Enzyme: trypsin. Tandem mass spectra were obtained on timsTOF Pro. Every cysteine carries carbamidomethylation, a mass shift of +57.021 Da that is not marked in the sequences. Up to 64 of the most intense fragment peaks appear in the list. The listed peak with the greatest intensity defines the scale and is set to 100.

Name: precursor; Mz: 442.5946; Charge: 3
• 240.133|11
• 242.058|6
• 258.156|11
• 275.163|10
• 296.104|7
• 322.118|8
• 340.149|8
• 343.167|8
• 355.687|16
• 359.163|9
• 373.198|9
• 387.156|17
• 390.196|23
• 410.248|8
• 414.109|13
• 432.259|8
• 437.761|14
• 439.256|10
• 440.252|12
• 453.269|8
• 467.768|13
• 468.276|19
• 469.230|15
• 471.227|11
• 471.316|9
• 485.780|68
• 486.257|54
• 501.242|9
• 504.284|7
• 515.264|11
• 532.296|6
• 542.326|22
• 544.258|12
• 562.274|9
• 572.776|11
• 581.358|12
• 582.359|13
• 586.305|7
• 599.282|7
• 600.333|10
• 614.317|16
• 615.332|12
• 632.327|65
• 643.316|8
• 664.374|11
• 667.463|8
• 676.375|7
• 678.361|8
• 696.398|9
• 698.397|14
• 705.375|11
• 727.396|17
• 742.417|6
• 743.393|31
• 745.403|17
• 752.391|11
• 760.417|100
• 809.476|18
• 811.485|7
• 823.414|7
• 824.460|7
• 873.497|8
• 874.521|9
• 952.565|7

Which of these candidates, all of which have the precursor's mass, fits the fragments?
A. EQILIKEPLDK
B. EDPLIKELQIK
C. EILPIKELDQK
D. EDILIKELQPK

C (EILPIKELDQK). Match counts for b and y ions: 0 for A, 1 for B, 7 for C and 0 for D.

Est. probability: 0.99
Assigned peaks:
760.417 y6
485.780 y8 2+
632.327 y5
486.257 y4-NH3
743.393 y6-NH3
390.196 y3
542.326 y9 2+
468.276 internal PIKE
614.317 y5-H2O
873.497 y7
453.269 b4